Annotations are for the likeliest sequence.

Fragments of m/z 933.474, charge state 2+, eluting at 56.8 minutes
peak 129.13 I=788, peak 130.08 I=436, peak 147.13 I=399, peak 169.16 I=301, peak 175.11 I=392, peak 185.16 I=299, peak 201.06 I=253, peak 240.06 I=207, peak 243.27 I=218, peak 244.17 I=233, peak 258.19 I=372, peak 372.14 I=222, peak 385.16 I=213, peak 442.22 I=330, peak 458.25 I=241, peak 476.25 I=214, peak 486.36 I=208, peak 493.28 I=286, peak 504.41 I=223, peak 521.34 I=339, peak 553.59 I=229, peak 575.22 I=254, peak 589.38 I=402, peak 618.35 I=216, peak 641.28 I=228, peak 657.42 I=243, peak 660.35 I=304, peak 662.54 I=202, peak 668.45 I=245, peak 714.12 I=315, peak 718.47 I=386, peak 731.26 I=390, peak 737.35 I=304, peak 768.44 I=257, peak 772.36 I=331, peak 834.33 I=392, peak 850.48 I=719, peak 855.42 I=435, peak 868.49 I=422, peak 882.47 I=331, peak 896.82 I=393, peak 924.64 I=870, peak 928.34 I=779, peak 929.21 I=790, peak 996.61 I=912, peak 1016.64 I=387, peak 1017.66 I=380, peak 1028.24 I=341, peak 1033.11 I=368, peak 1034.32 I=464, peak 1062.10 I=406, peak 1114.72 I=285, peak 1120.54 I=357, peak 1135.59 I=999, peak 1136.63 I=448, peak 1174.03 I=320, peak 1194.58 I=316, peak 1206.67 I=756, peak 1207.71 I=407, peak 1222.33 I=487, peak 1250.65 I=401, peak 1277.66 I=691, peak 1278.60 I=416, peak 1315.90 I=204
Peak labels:
147.13  y1
521.34  y4
737.35  y6
850.48  y7
1135.59  y10
1206.67  y11
1277.66  y12
185.16  b2
442.22  b4
589.38  b5
660.35  b6
731.26  b7
1016.64  b10
129.13  y1-H2O
618.35  y5-H2O
924.64  p-H2O^2
1136.63  y10 isotope
1207.71  y11 isotope
1278.60  y12 isotope
Putative IDs: {"LAEQFAAGEVLTDMSRK": "high"}
PTMs: none; Molecular formula: C80H132N22O27S; Monoisotopic mass: 1864.9353 Da; Intensity explained: 38%; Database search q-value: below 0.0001; From protein: Serine/threonine-protein kinase VRK1 (Vrk1, Q80X41); Taxon: Mus musculus; Residues whose order the peaks leave open: L1-A2, E3-Q4, G8-V10, T12-D13, M14-R16

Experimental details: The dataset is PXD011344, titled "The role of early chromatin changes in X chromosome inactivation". The sample was obtained from Mus musculus. Experimental condition: strain: TX1072 female embryonic stem cell line or derived clone; material: embryonic stem cell nuclear extract; extract: anti-FLAG immunoprecipitation, on-bead digest. The protease used was trypsin. Instrument: Orbitrap Fusion (fragmentation by HCD). MS2 resolution: low (0.5 m/z tolerance).